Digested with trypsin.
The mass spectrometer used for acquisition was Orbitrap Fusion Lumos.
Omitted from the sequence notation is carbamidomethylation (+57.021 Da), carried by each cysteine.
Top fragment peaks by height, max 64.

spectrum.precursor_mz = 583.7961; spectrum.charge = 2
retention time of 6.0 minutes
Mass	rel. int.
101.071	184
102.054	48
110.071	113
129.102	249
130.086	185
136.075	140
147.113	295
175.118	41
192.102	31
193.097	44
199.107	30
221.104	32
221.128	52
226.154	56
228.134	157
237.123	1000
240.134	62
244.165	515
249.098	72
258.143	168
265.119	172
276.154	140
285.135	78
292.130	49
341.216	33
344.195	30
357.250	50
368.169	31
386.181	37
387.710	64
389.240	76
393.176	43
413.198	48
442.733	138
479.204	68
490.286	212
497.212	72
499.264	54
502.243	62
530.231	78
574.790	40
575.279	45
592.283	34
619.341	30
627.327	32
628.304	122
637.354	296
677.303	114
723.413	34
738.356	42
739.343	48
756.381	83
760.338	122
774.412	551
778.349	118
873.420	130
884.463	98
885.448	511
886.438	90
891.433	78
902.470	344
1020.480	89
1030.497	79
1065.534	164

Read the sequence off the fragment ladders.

Precursor: m/z 583.7961; charge: 2+; neutral mass: 1165.578 Da.

The y-ion series, read from the C-terminus, with a start of 19.018 (water plus a proton):
y1 147.113: +128.095 = K
y2 276.154: +129.041 = E
y3 389.240: +113.086 = L/I
y4 490.286: +101.046 = T
y5 637.354: +147.068 = F
y6 774.412: +137.058 = H
y7 902.470: +128.058 = Q
y8 1065.534: +163.064 = Y
Step from the final y ion to the whole peptide (MH+): 101.05 = T

b series, N-terminal end first, starting from the mass of a proton (1.007):
b2 265.119: +264.112 = possibly T + Y (order not shown)
b3 393.176: +128.057 = Q
b4 530.231: +137.055 = H
b5 677.303: +147.072 = F
b6 778.349: +101.046 = T
b7 891.433: +113.084 = L/I
b8 1020.480: +129.047 = E
Final b -> MH+ less water: 128.09 = K

TYQHFTLEK matches; calculated mass 1165.577 Da. Telling L from I takes more than these masses.

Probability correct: 99%
Peak assignments: y1 (147.11), y2 (276.15), y3 (389.24), y4 (490.29), y5 (637.35), y6 (774.41), y6 2+ (387.71), y7 (902.47), y8 (1065.53), b2 (265.12), b3 (393.18), b4 (530.23), b5 (677.30), b6 (778.35), b7 (891.43), b8 (1020.48), y1-H2O (129.10), y1-NH3 (130.09), y2-H2O (258.14), y5-H2O (619.34), y7-H2O (884.46), y7-NH3 (885.45), y7-H2O 2+ (442.73), b6-H2O (760.34), b7-H2O (873.42), a2 (237.12), a4 (502.24), prec-H2O 2+ (574.79), prec-NH3 2+ (575.28), internal-HF (285.14), internal-YQ (292.13), internal-HFT-H2O (368.17), internal-HFT (386.18), internal-HFTL (499.26), imm(Q) (101.07), imm(E) (102.05), imm(H) (110.07), imm(Y) (136.08)